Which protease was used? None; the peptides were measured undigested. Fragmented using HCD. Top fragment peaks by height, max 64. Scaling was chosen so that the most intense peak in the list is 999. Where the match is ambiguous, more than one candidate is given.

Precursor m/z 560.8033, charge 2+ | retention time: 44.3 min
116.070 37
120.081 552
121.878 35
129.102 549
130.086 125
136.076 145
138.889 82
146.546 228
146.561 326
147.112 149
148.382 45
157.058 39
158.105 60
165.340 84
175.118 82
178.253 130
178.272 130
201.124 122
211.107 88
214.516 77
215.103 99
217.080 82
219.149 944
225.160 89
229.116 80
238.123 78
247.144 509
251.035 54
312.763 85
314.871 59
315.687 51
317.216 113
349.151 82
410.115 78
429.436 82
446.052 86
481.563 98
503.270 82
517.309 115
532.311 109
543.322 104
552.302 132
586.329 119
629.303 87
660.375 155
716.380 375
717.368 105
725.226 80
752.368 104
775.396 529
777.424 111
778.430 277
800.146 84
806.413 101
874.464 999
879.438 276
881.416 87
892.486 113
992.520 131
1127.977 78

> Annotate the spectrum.
ion	m/z
y1+ +K	147.112
y3+ +AV	317.216
y5+ +SQ	532.311
y6+ +Q	660.375
y7+ +D	775.396
y8+ +V	874.464
b2+ +FV	247.144
y1-H2O+	129.102
y1-NH3+	130.086
a2+	219.149
int. VD	215.103
imm(F)	120.081

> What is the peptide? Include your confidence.
FVVDQSQAVK
P(correct): 99%

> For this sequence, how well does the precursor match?
Taking 560.8035 as the calculated m/z, the error equals -0.3 ppm.

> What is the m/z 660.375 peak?
m/z 660.375 is labelled y6+, which refers to the last 6 residues (QSQAVK), charge 1+.

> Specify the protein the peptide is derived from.
Scaffold protein ILK (ILK, Q13418), residues 287 to 296.

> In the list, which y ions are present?
y1, y3, y5, y6, y7 and y8.